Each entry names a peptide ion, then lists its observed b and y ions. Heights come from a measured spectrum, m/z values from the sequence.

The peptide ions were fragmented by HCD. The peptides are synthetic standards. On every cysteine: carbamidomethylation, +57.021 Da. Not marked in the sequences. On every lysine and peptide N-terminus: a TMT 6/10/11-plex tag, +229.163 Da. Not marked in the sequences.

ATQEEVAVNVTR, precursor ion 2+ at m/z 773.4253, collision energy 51
BEGIN PEAKS
175.119; 80 y1
276.167; 16 y2
301.207; 65 b1
375.235; 8 y3
402.255; 44 b2
489.278; 7 y4
530.314; 54 b3
588.346; 4 y5
659.356; 82 b4
758.452; 5 y7
788.399; 100 b5
887.467; 22 b6
958.504; 10 b7
1016.537; 1 y9
END PEAKS

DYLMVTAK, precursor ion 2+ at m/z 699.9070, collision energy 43
BEGIN PEAKS
345.197; 100 b1
376.276; 27 y1
447.313; 16 y2
508.260; 46 b2
548.361; 26 y3
621.345; 52 b3
647.429; 12 y4
752.385; 38 b4
778.469; 9 y5
851.453; 10 b5
891.553; 4 y6
952.501; 3 b6
1054.617; 3 y7
END PEAKS

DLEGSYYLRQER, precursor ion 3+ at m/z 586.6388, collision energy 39
BEGIN PEAKS
175.119; 100 y1
294.664; 3 y4++
304.162; 13 y2
345.197; 43 b1
432.220; 27 y3
432.738; 6 y6++
458.281; 46 b2
514.270; 5 y7++
557.786; 3 y8++
586.296; 91 y9++
588.321; 13 y4
644.345; 48 b4
650.818; 12 y10++
663.848; 13 b9++
707.360; 75 y11++
727.878; 7 b10++
731.377; 83 b5
792.399; 25 b11++
864.469; 4 y6
894.441; 30 b6
1057.504; 8 b7
END PEAKS

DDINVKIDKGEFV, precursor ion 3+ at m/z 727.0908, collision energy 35
BEGIN PEAKS
118.086; 1 y1
265.155; 3 y2
345.197; 33 b1
460.224; 83 b2
572.342; 39 b6++
573.308; 14 b3
628.884; 16 b7++
686.398; 100 b8++
687.351; 25 b4
697.426; 13 y8++
746.961; 11 y9++
786.419; 15 b5
803.982; 9 y10++
808.477; 51 y5
860.524; 27 y11++
918.038; 14 y12++
923.504; 15 y6
958.059; 2 b11++
1036.588; 11 y7
1143.677; 2 b6
1393.846; 3 y8
END PEAKS

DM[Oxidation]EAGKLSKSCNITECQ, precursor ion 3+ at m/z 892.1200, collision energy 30
BEGIN PEAKS
147.076; 50 y1
307.107; 100 y2
345.197; 57 b1
537.197; 14 y4
553.799; 7 b6++
610.341; 7 b7++
621.275; 7 b3
832.486; 7 b9++
END PEAKS

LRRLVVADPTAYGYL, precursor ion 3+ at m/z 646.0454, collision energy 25
BEGIN PEAKS
132.102; 16 y1
295.165; 24 y2
352.187; 5 y3
515.250; 5 y4
576.874; 93 b8++
675.925; 7 b10++
711.443; 38 b11++
784.388; 7 y7
792.975; 29 b12++
821.486; 100 b13++
903.017; 27 b14++
END PEAKS

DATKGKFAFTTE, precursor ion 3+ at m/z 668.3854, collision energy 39
BEGIN PEAKS
148.060; 35 y1
249.108; 45 y2
345.197; 100 b1
350.156; 5 y3
416.234; 26 b2
437.774; 13 b4++
466.284; 7 b5++
517.282; 17 b3
644.913; 12 b6++
718.447; 19 b7++
743.937; 6 y9++
753.966; 19 b8++
794.461; 10 y10++
827.500; 13 b9++
829.980; 24 y11++
874.540; 6 b4
878.024; 4 b10++
931.561; 4 b5
1072.588; 4 y7
1129.609; 12 y8
END PEAKS